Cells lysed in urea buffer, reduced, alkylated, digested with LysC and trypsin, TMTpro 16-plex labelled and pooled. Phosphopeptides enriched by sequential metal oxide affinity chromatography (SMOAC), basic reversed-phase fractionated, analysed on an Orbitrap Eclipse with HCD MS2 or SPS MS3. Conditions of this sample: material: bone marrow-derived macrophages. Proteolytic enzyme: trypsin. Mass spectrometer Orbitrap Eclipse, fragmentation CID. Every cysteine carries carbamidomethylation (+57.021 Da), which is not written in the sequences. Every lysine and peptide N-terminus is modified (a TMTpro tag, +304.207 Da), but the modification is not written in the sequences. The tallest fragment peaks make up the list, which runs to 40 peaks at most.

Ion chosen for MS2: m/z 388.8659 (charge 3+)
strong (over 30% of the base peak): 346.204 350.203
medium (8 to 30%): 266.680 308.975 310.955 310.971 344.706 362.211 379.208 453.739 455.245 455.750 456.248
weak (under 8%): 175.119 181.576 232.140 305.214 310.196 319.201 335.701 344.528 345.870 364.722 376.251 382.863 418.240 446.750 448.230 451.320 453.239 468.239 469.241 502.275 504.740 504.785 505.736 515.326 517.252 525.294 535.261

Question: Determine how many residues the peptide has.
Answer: Peptide length = 7 residues.

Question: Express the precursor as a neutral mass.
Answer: Computed: 1163.576 Da. Method: (m/z − 1.00728) × 3.

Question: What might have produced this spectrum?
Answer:
1. ARSS(ph)FGR	fairly high

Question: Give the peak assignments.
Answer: y(1) = 175.12, y(2) = 232.14, y(3) = 379.21, b(1) = 376.25, b(2)++ = 266.68, b(3)++ = 310.20, y(4)-H3PO4 = 448.23, y(5)-H3PO4 = 535.26, b(2)-NH3 = 515.33, b(4)-H3PO4++ = 344.71, b(5)-H3PO4++ = 418.24, b(6)-H3PO4++ = 446.75, prec-H2O+++ = 382.86, cleaved tag = 305.21

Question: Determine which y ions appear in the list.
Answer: y1, y2 and y3.

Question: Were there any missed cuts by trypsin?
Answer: n = 1; after R2.

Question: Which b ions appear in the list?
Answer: b1, b2 and b3.

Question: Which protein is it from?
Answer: Liprin-beta-1 (Ppfibp1, Q8C8U0), residues 481 to 487.